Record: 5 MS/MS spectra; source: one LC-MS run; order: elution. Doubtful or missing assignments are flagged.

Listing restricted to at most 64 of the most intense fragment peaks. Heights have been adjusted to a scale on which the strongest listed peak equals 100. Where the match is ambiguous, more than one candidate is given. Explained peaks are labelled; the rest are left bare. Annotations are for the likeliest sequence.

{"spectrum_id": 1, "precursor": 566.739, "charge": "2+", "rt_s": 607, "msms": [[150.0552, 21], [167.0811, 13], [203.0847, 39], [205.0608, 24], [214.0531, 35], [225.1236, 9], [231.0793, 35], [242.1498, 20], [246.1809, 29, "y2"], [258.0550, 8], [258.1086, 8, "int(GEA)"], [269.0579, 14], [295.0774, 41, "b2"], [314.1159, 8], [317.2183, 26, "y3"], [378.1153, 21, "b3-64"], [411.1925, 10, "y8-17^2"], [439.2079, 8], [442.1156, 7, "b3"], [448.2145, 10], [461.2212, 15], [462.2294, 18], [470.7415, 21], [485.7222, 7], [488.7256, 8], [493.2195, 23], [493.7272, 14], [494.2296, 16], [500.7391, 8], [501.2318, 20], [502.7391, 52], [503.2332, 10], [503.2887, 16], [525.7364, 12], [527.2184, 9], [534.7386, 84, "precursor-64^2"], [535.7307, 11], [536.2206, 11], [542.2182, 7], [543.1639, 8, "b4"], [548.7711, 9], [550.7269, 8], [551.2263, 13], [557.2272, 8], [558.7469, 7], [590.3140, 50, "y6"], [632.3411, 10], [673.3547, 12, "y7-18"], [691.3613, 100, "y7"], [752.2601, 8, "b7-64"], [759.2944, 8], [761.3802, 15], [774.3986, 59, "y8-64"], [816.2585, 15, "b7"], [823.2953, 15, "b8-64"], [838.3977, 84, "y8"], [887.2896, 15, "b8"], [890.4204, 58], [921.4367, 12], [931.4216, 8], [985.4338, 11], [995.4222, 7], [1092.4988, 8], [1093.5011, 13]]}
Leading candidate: MM(diox)M(ox)TSGEAVK
Estimated confidence: 50%
Lower-ranked matches: M(diox)MM(ox)TSGEAVK 40%

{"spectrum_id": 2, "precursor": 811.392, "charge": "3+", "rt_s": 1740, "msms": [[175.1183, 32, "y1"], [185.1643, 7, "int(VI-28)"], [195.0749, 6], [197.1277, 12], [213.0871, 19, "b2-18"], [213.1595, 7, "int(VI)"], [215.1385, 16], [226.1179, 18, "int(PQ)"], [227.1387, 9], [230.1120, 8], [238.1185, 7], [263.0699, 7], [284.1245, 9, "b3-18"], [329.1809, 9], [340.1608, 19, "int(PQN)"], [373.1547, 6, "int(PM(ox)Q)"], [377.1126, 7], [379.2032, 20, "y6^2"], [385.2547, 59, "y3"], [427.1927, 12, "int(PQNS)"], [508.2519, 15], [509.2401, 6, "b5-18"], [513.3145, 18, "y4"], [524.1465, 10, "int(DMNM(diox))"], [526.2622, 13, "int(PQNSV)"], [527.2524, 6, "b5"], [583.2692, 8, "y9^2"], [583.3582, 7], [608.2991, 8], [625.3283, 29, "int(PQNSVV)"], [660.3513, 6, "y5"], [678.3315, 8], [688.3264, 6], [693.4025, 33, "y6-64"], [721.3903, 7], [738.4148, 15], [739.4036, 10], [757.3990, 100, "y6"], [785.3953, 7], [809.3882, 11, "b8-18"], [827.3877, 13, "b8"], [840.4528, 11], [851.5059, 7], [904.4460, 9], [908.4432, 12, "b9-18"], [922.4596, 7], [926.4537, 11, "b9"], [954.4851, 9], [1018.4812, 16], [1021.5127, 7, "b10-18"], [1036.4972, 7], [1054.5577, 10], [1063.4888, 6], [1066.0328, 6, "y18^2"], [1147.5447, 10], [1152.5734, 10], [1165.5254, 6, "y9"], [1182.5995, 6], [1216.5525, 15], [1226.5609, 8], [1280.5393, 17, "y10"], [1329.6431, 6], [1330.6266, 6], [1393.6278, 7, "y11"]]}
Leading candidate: ETAPQNSVVIIDMNM(diox)PM(ox)QPLR
Estimated confidence: 50%
Lower-ranked matches: ETAPQNSVVIIDM(diox)NMPM(ox)QPLR 40%

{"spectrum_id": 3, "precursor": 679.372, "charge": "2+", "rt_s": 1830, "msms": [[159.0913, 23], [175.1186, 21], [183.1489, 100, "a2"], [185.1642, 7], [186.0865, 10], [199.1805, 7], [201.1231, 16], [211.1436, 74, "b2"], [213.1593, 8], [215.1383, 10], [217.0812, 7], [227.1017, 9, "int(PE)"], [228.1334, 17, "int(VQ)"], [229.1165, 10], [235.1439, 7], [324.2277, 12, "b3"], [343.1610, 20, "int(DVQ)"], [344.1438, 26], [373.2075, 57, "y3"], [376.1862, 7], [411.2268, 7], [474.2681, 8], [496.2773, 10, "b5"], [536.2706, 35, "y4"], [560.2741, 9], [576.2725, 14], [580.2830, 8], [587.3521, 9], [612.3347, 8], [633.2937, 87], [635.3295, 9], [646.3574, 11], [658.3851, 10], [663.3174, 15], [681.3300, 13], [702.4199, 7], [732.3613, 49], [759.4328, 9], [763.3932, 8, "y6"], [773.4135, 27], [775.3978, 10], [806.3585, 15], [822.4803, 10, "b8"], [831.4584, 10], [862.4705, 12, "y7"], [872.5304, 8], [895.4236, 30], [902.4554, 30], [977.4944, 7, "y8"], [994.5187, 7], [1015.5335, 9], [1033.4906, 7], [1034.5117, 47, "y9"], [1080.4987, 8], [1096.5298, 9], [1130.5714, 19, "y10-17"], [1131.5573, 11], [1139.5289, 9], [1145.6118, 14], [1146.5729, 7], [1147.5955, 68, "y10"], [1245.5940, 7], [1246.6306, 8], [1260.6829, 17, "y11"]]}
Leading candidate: PLLGDVQVYPEK
Estimated confidence: 99%
Bonds covered: 8 of 11
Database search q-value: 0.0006

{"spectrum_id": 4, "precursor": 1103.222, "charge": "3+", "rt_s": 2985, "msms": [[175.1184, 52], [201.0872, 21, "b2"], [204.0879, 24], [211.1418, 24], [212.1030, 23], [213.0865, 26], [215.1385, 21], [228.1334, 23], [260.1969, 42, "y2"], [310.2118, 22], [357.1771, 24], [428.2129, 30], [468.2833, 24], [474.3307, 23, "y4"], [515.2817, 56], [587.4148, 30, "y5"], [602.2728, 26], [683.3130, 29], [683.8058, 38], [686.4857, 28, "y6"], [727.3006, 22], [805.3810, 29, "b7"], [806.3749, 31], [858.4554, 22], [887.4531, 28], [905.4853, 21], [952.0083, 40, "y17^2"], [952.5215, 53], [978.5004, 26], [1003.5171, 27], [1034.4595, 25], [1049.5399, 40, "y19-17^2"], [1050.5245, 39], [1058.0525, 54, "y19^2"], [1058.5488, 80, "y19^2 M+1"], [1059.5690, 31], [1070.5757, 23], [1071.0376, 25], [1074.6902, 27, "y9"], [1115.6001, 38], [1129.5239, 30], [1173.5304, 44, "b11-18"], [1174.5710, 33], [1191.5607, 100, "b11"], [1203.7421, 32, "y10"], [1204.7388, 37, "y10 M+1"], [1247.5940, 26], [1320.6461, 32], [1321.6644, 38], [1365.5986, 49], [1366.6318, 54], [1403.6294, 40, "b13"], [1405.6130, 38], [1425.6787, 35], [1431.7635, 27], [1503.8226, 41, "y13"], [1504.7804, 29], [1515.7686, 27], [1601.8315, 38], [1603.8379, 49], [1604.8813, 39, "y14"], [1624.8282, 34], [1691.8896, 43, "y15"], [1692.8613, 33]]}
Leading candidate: AEEEFAKN(deam)GTIPDPNSTDNAEFQLVLTIIK isolated at M+2
Estimated confidence: 90%
Bonds covered: 13 of 29

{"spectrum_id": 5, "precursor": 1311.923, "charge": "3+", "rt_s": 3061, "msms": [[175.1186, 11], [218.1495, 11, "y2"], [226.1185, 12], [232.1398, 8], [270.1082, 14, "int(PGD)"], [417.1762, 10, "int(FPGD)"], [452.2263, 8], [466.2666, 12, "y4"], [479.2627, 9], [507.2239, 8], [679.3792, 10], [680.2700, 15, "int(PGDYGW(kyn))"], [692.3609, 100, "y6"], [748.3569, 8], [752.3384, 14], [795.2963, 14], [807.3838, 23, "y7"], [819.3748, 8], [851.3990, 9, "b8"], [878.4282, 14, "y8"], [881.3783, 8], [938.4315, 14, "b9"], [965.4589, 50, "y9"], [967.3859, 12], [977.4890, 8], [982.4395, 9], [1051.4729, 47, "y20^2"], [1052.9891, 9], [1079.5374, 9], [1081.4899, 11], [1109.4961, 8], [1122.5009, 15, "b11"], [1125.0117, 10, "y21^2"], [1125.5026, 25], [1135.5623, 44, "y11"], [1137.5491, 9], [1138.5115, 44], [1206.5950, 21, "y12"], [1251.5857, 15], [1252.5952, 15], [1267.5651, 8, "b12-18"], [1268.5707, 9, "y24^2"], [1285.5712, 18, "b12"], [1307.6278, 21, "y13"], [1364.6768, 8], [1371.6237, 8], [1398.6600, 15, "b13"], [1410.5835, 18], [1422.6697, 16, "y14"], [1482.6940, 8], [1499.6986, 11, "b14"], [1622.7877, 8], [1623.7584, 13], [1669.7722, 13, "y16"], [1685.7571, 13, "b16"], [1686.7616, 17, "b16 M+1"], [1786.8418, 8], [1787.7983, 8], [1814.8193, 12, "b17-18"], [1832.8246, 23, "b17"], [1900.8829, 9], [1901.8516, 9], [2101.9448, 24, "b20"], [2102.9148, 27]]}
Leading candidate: YLGPFSGESPSYLTGEFPGDYGW(kyn)DTAGLSADPETFAK
Estimated confidence: 85%
Lower-ranked matches: something else 15%
Bonds covered: 20 of 36
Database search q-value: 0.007

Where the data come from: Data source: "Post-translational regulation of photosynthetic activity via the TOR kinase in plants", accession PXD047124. Species of origin: Nicotiana benthamiana. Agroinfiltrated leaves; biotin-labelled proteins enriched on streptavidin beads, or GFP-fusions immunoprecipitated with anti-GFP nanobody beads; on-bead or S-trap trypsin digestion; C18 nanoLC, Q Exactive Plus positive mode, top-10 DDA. Sample conditions: material: leaf; treatment: biotin labelling; time: 2 h; extract: streptavidin enrichment of biotinylated proteins. Protease: trypsin. The technique used to fragment the peptides was HCD.